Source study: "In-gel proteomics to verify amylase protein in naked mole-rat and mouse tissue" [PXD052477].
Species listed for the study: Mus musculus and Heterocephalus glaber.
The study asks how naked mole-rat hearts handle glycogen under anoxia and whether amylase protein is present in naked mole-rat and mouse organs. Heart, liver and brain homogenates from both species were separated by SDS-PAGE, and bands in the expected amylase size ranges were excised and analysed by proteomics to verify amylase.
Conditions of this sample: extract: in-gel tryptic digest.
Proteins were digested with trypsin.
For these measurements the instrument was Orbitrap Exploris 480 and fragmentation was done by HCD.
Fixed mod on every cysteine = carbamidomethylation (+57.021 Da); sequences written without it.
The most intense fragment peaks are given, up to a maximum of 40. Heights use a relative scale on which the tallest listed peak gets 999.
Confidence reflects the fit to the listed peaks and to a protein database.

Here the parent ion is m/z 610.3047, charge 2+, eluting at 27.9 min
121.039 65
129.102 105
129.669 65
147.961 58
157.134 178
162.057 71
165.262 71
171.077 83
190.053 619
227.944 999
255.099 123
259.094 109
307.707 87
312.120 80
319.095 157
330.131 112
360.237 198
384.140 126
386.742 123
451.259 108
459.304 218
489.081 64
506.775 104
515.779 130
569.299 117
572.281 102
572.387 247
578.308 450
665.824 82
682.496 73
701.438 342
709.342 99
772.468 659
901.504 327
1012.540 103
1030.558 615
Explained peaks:
- y3+, 360.24
- y4+, 459.30
- y5+, 572.39
- y6+, 701.44
- y7+, 772.47
- y7++, 386.74
- y8+, 901.50
- y8++, 451.26
- y9+, 1030.56
- y9++, 515.78
- b1+, 190.05
- b2+, 319.10
- y9-H2O+, 1012.54
- y9-H2O++, 506.78
- b2-CH4SO+, 255.10
- b3-CH4SO+, 384.14
- a1+, 162.06
- parent-CH4SO++, 578.31
- internal-EE, 259.09
- internal-EEA-H2O, 312.12
- internal-EEA, 330.13
Likeliest peptide: [Acetyl]-M[Oxidation]EEAELVKGR
Certainty: secure, 99%
Competing matches: none
Precursor mass error: +2.8 ppm | Intensity explained: 69% | Bonds covered: 7 of 9 | Neutral mass: 1218.595 Da